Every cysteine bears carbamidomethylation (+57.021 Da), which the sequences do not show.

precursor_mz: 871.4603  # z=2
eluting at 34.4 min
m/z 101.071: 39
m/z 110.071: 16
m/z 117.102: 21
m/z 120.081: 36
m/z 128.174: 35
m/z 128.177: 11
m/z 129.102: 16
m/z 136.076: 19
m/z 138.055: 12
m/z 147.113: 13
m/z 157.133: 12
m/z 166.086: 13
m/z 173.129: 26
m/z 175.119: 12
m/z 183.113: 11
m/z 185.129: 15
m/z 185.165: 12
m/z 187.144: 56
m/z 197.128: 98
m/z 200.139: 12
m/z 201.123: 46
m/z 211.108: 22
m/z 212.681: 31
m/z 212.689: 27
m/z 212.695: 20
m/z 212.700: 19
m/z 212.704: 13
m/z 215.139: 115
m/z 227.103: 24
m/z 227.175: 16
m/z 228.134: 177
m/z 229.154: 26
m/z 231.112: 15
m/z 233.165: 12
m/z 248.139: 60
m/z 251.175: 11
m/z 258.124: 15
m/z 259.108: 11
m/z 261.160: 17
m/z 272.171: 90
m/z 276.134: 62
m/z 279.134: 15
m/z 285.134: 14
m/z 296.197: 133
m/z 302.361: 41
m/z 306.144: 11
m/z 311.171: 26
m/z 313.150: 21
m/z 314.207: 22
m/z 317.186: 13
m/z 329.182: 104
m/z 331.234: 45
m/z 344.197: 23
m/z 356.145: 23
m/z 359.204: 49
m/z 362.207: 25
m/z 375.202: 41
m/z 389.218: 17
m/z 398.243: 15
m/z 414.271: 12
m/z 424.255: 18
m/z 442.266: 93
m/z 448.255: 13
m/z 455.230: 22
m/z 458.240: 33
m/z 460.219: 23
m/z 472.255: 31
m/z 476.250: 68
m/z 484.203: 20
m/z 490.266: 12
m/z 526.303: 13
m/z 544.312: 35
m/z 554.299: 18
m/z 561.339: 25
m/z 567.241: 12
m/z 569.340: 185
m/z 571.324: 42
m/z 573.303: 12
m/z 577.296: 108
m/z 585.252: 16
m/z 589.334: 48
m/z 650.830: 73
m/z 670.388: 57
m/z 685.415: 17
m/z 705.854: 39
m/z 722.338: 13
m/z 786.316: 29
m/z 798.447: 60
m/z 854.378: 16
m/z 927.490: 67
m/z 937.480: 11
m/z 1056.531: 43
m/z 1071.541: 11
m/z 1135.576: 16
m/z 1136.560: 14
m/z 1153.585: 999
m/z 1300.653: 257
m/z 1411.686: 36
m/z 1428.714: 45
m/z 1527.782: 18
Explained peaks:
y1 175.119
y2 272.171
y3 359.204
y5 569.340
y6 670.388
y7 798.447
y8 927.490
y9 1056.531
y10 1153.585
y10 2+ 577.296
y11 1300.653
y11 2+ 650.830
y12 1428.714
y13 1527.782
b2 215.139
b3 314.207
b4 442.266
b5 589.334
y10-H2O 1135.576
y10-NH3 1136.560
y12-NH3 1411.686
y12-H2O 2+ 705.854
b2-H2O 197.128
b3-H2O 296.197
b4-H2O 424.255
b5-H2O 571.324
a2 187.144
a4 414.271
a5 561.339
TV-CO internal 173.129
TV-H2O internal 183.113
VQ-CO internal 200.139
TV internal 201.123
PE internal 227.103
VQ internal 228.134
QF-CO internal 248.139
QF internal 276.134
TVQ-H2O internal 311.171
TVQ internal 329.182
PEE internal 356.145
VQF internal 375.202
VQFP internal 472.255
TVQF internal 476.250
PEEQ internal 484.203
PEEQT internal 585.252
Q immonium 101.071
F immonium 120.081
Likeliest peptide: ITVQFPEEQTPLSPR - firm
Mods: none | Formula: C78H124N20O25 | Monoisotopic mass: 1740.9046 Da | Mass error: +0.8 ppm | Share of listed intensity explained: 79% | Bonds covered: 12 of 14 | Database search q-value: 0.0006 | From protein: NADH-quinone oxidoreductase subunit I (nuoI, Q5ZRU6) | Residues: 36-50 | Protein's organism: Legionella pneumophila | Observed mass: 1740.906 Da | Residues the ladder does not order: I1-T2, P11-L12

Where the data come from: Derived from Legionella pneumophila. Proteolysis: trypsin. The instrument in this experiment was Q Exactive; ions were fragmented by HCD.